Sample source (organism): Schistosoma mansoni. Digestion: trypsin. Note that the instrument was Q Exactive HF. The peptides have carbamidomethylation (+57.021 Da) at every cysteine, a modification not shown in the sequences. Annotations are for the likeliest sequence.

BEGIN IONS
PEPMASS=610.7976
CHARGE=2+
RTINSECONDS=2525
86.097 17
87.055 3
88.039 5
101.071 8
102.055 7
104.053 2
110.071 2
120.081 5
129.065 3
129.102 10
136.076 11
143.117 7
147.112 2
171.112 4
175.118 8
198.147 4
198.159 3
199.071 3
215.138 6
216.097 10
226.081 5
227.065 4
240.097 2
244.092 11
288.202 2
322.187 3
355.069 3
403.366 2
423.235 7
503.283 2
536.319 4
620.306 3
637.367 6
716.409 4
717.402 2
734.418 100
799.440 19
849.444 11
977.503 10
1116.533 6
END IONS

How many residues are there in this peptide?
Its length is 10 residues.

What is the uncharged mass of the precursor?
Using (m/z − 1.00728) × 2, the mass is 1219.581 Da.

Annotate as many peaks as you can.
175.118 → y1+
322.187 → y2+
423.235 → y3+
536.319 → y4+
637.367 → y5+
734.418 → y6+
849.444 → y7+
977.503 → y8+
244.092 → b2+
716.409 → y6-H2O+
226.081 → b2-H2O+
227.065 → b2-NH3+
87.055 → a1+
216.097 → a2+
215.138 → TL internal
86.097 → imm(L/I)
88.039 → imm(D)
101.071 → imm(Q)
102.055 → imm(E)
120.081 → imm(F)

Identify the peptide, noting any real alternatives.
NEQDPTLTFR (near certain, 99%)